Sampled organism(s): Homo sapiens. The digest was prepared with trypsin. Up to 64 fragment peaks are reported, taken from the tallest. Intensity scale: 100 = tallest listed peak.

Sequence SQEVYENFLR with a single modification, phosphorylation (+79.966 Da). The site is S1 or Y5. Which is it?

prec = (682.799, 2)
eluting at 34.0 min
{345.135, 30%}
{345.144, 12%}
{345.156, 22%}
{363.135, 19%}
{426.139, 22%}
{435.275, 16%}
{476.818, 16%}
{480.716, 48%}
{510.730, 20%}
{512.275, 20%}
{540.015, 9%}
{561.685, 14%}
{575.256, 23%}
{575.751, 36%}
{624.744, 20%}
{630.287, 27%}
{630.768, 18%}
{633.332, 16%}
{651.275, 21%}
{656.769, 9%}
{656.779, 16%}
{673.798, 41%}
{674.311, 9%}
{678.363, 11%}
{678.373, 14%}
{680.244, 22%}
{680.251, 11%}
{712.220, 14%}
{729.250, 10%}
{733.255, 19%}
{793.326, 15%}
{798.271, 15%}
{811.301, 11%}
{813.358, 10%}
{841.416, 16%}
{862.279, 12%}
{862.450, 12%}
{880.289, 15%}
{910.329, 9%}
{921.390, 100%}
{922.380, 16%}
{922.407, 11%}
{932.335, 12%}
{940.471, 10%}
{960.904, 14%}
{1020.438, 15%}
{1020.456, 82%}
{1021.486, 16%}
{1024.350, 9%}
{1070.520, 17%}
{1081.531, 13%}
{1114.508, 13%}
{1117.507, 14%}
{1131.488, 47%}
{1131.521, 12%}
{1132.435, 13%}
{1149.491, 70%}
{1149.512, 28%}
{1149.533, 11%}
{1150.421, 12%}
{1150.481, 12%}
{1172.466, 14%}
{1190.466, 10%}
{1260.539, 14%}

The assignment to Y5 agrees with y6 at 921.390, y7 at 1020.456 and y8 at 1149.491, while the assignment to S1 does not. The modified site is Y5, giving SQEVY(ph)ENFLR.

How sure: near certain, 99%
Ion assignments: b3 at 345.144, y3 at 435.275, y7^2+ at 510.730, y8^2+ at 575.256, y9-H2O^2+ at 630.287, y9-NH3^2+ at 630.768, parent-H2O^2+ at 673.798, y5 at 678.363, b6-H2O at 798.271, y6 at 921.390, y7 at 1020.456, y8-H2O at 1131.488, y8 at 1149.491, b9-H2O at 1172.466, b9 at 1190.466, y9-NH3 at 1260.539